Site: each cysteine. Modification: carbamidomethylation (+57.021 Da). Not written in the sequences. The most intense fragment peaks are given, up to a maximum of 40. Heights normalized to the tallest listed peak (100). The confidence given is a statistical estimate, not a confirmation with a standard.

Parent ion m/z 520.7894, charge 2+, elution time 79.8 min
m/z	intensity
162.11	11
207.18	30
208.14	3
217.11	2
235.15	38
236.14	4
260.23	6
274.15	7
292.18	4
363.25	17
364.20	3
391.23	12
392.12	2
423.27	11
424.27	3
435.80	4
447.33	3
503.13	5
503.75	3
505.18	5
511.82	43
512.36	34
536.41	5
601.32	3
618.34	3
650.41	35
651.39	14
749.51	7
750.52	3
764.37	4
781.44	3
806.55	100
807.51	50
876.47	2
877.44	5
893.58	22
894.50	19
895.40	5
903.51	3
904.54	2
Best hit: FSGVNLYIK
Confidence: 0.99
PTMs: none
Chemical formula: C50H77N11O13
Calculated monoisotopic mass: 1039.5702 Da
Precursor error: -5.7 ppm
Matched intensity: 82%
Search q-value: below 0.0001
Residues whose order the peaks leave open: I8-K9
Ion assignments: 260.23 y2, 423.27 y3, 536.41 y4, 650.41 y5, 749.51 y6, 806.55 y7, 893.58 y8, 447.33 y8++, 235.15 b2, 292.18 b3, 391.23 b4, 505.18 b5, 618.34 b6, 781.44 b7, 217.11 b2-H2O, 274.15 b3-H2O, 601.32 b6-NH3, 764.37 b7-NH3, 877.44 b8-NH3, 207.18 a2, 363.25 a4, 511.82 parent-H2O++, 392.12 b4 M+1, 424.27 y3 M+1, 651.39 y5 M+1, 750.52 y6 M+1, 807.51 y7 M+1

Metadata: The specimen is from Prymnesium parvum. The protein sample was treated with trypsin for digestion. Fragmentation: CID; instrument: Orbitrap Fusion. Expect fragment mass errors of up to 0.5 m/z.